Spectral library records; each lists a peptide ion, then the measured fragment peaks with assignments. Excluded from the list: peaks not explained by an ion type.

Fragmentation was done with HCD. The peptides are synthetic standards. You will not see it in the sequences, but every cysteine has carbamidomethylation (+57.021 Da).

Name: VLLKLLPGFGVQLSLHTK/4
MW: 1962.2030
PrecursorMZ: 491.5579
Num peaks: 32
120.081 76 imm F
129.102 78 y1-H2O
185.165 375 a2
213.160 247 b2
242.186 62 int LK
340.757 89 b6 2+
355.271 49 int LLK
377.217 68 y10 3+
404.739 44 y7-H2O 2+
405.231 46 y7-NH3 2+
413.743 67 y7 2+
428.575 959 y12 3+
463.281 44 y8 2+
468.354 72 int LLKL
498.304 59 y4
519.839 51 b10 2+
546.663 91 y15 3+
565.321 132 y10 2+
567.422 134 b5
584.358 999 y16 3+
585.334 222 y5
593.832 333 y11 2+
622.052 425 y17 3+
633.845 42 y12-NH3 2+
642.359 958 y12 2+
680.507 415 b6
698.420 165 y6
698.901 49 y13 2+
755.443 141 y14 2+
826.483 92 y7
834.581 91 b8
1038.673 41 b10
Match confidence: very strong

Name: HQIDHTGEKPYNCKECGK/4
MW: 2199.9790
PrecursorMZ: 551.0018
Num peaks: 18
110.071 57 imm H
129.102 38 y1-H2O
316.151 62 b5 2+
366.674 40 b6 2+
494.236 31 b4
523.753 29 b9 2+
524.238 60 y13 3+
546.499 974 parent-H2O 4+
546.749 999 parent-NH3 4+
569.924 30 y14 3+
570.261 57 b14 3+
631.294 25 b5
642.294 29 y10 2+
645.962 65 y16 3+
685.633 27 b17 3+
688.645 77 y17 3+
735.330 81 y12 2+
785.851 96 y13 2+
Match confidence: very strong